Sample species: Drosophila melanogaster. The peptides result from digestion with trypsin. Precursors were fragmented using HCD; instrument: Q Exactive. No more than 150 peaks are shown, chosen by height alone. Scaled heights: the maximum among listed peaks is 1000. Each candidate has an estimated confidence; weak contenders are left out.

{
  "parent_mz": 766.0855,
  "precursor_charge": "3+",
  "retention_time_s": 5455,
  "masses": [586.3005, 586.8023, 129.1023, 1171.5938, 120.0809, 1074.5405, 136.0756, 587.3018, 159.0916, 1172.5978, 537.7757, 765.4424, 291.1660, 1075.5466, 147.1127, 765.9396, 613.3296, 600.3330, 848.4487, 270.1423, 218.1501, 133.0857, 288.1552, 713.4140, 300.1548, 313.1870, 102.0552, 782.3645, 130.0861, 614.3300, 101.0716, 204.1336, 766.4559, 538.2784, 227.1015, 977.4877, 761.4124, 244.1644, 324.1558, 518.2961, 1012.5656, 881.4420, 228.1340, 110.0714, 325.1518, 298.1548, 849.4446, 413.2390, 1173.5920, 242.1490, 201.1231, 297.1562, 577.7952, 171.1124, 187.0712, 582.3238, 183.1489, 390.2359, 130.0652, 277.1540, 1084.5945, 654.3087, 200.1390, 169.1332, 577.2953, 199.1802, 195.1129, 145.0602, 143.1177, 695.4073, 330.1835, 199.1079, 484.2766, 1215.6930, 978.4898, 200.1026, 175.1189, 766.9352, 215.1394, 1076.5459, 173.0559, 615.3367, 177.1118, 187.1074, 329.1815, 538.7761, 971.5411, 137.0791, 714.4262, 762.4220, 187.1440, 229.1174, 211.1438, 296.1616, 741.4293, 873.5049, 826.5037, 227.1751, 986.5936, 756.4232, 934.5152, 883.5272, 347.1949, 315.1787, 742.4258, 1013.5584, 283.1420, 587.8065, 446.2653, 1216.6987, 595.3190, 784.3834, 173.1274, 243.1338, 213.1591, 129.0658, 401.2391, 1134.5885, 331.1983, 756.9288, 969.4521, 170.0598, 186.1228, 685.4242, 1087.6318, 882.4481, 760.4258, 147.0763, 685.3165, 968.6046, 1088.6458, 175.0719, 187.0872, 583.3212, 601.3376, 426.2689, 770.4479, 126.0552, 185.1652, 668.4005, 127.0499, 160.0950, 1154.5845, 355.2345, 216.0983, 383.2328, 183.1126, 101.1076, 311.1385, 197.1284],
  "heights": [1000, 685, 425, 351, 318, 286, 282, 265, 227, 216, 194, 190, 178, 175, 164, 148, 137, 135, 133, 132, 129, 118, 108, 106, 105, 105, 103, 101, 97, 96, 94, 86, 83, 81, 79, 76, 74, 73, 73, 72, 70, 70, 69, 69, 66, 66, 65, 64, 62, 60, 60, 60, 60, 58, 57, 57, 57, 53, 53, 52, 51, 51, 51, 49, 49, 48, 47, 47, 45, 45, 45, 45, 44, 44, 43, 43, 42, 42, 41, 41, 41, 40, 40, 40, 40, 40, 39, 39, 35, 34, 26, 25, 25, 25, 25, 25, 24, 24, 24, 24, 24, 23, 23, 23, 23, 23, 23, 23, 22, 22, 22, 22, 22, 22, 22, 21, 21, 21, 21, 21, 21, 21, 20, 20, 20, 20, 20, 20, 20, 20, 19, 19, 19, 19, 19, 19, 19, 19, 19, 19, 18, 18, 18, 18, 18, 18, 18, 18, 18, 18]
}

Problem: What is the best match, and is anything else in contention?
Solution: SSLIQAILGELPPESGSVQVSGK
Conf.: 99%

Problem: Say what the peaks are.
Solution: immonium Q 101.07 | immonium K 101.11 | immonium E 102.06 | internal SG-18 127.05 | y1-18 129.10 | y1-17 130.09 | internal LG-28 143.12 | internal SG 145.06 | a2 147.08 | y1 147.11 | internal LG 171.11 | internal SL-28 173.13 | b2 175.07 | internal SL-18 183.11 | internal LP-28 183.15 | y2-18 186.12 | internal GE 187.07 | y2-17 187.11 | internal PP 195.11 | internal PE-28 199.11 | internal LI-28 199.18 | internal QA 200.10 | internal VQ-28 200.14 | internal SL 201.12 | y2 204.13 | internal LP 211.14 | internal EL-28 215.14 | internal PE 227.10 | internal LI 227.18 | internal VQ 228.13 | internal IQ 242.15 | internal EL 243.13 | b3-18 270.14 | b3 288.16 | y3 291.17 | internal LGE 300.15 | internal IQA 313.19 | internal PPE 324.16 | internal LIQ 355.23 | b4-18 383.23 | y4 390.24 | b4 401.24 | internal ILGE 413.24 | internal LIQA 426.27 | y5 518.30 | y11^2+ 537.78 | y11^2+ isotope 538.28 | y11^2+ 2nd isotope 538.78 | y12-18^2+ 577.30 | y12-18^2+ isotope 577.80 | b6-18 582.32 | y12^2+ 586.30 | y12^2+ isotope 586.80 | y12^2+ 2nd isotope 587.30 | y12^2+ 3rd isotope 587.81 | b6 600.33 | b6 isotope 601.34 | a7 685.42 | b7-18 695.41 | b7 713.41 | y8 761.41 | y8 isotope 762.42 | b8 826.50 | y9 848.45 | y9 isotope 849.44 | b9 883.53 | y10 977.49 | y10 isotope 978.49 | b10 1012.57 | y11 1074.54 | y11 isotope 1075.55 | y11 2nd isotope 1076.55 | y12 1171.59 | y12 isotope 1172.60 | y12 2nd isotope 1173.59

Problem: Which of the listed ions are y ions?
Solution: y1, y2, y3, y4, y5, y8, y9, y10, y11 and y12.

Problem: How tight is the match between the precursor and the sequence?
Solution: The m/z should be 766.0847 in theory, so the error is +1.1 ppm.